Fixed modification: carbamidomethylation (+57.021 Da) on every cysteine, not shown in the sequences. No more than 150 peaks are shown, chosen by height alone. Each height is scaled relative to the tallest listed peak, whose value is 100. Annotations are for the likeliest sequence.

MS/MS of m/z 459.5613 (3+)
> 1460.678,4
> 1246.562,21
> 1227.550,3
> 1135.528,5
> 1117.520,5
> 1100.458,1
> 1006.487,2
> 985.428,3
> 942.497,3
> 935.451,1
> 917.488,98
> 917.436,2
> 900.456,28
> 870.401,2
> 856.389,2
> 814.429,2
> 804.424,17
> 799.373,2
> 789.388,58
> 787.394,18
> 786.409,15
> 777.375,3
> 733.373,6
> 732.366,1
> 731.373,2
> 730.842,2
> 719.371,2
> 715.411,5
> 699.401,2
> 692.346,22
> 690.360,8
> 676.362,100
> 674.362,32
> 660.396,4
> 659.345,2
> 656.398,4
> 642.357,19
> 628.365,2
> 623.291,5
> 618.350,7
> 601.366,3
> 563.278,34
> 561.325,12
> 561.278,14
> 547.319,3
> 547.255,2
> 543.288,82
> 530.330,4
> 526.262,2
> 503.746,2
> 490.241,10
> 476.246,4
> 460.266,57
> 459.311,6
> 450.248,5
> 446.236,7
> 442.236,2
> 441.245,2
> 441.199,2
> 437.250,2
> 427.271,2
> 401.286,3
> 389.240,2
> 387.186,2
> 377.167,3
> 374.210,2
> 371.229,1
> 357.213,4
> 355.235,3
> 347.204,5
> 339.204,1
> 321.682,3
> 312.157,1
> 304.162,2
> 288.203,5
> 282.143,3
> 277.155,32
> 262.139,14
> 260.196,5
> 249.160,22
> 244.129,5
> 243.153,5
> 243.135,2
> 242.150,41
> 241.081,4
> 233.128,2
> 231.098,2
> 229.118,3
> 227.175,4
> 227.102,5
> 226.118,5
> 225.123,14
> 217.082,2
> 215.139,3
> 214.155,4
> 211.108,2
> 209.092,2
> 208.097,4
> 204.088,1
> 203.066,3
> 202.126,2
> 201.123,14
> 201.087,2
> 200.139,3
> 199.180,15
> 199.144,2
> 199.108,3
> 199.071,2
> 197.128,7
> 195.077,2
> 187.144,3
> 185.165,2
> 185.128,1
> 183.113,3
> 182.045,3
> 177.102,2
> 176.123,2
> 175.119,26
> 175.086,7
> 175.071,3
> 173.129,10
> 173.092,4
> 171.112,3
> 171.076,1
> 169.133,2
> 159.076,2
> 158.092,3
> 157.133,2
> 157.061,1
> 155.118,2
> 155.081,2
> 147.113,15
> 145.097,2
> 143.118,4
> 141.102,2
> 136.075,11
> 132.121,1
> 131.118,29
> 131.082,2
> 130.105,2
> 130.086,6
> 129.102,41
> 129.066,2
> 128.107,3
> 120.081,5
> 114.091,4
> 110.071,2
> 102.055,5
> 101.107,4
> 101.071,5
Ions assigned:
147.113,y1 +K
262.139,y2 +D
377.167,y3 +D
618.350,y5 +KL
733.373,y6 +D
935.451,y7 +W[Oxidation]
1006.487,y8 +A
503.746,y8^2+
1135.528,y9 +E
242.150,b2 +IQ
129.102,y1-18
130.086,y1-17
244.129,y2-18
917.436,y7-18
1117.520,y9-18
1246.562,y10-17
623.291,y10-18^2+
225.123,b2-17
870.401,b7-17
214.155,a2
101.071,immonium Q
101.107,immonium K
102.055,immonium E
130.105,y1-18 M+1
243.153,b2 M+1
Ranking:
1) IQEAW[Oxidation]DKLDDK (40%)

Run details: This sample is of Nicotiana benthamiana origin. The sample: material: leaf nuclear fractions and isolated Cajal bodies; extract: fluorescence-activated sorted nuclei and particles, crosslink reversed; method: label-free, Orbitrap Exploris 480, top20 HCD; pooled peak list. Peptides were produced with trypsin as the protease. Where isotope peaks gave a fragment's charge, it was converted to its singly charged m/z.